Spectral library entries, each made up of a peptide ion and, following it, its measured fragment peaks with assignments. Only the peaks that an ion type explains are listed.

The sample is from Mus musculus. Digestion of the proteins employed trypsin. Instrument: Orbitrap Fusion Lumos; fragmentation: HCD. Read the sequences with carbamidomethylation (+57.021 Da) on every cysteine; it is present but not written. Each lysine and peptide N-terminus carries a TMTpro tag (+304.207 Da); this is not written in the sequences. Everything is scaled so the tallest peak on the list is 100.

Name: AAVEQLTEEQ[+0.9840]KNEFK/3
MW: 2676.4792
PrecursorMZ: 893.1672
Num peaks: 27
305.2144 66 intact tag
348.2569 22 a1
376.2516 100 b1
419.2958 8 a2
447.2890 91 b2
451.3200 93 y1
518.3625 11 a3
546.3572 80 b3
562.3528 14 internal Q[+0.9840]K
598.3896 48 y2
637.3920 9 y5++
675.3975 61 b4
701.9135 13 y6++
727.4306 23 y3
766.4377 11 y7++
803.4601 67 b5
830.9553 11 y8++
841.4759 37 y4
881.4795 10 y9++
887.4960 24 prec-NH3+++
916.5476 34 b6
993.0474 9 y11-H2O++
999.5750 12 b7-H2O
1017.5933 13 b7
1146.6318 20 b8
1151.6211 10 y14++
1275.6746 18 b9
Certainty: 0.98

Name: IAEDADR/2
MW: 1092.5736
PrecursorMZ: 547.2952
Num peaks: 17
112.0870 5 immonium R-NH3
158.0927 11 y1-NH3
175.1192 100 y1
273.1201 9 y2-NH3
290.1463 4 y2
305.2151 19 intact tag
344.1567 6 y3-NH3
361.1837 80 y3
390.3043 10 a1
418.2992 29 b1
476.2107 17 y4
489.3367 12 b2
618.3791 13 b3
676.2901 15 y6
733.4075 47 b4
804.4448 8 b5
919.4694 25 b6
Certainty: 0.99

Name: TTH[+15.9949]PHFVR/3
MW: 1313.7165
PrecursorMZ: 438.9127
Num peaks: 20
110.0714 16 immonium H
120.0810 11 immonium F
158.0925 17 y1-NH3
175.1191 90 y1
274.1879 31 y2
279.6614 43 y4++
305.2148 100 intact tag
328.1879 35 y5++
396.2015 27 y6-NH3++
406.2627 23 b1
421.2564 88 y3
447.7421 15 b5++
507.3119 11 b2
558.3118 48 y4
655.3688 84 y5
660.3649 28 b3
757.4203 11 b4
791.3961 34 y6-NH3
808.4222 18 y6
909.4709 54 y7
Certainty: 0.90

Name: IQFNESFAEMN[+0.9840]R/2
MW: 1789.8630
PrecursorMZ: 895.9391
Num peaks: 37
112.0867 7 immonium R-NH3
120.0808 21 immonium F
158.0923 9 y1-NH3
175.1189 100 y1
244.0933 7 internal NE
273.1199 12 y2-NH3
290.1465 7 y2
305.2144 47 intact tag
390.3035 58 a1
404.1596 10 y3-NH3
418.2986 82 b1
421.1865 32 y3
546.3574 43 b2
550.2308 10 y4
621.2665 10 y5
665.4325 6 a3
693.4250 18 b3
751.3071 5 y6-NH3
768.3358 13 y6
807.4669 12 b4
837.3566 6 y7-H2O
855.3665 57 y7
887.4245 10 prec-NH3++
936.5135 19 b5
984.4139 12 y8
1005.5338 11 b6-H2O
1006.5156 5 b6-NH3
1023.5450 17 b6
1081.4244 11 y9-NH3
1098.4489 23 y9
1170.6099 9 b7
1241.6520 7 b8
1245.5194 31 y10
1355.5675 10 y11-H2O
1356.5499 18 y11-NH3
1370.6980 6 b9
1373.5786 56 y11
Certainty: 0.99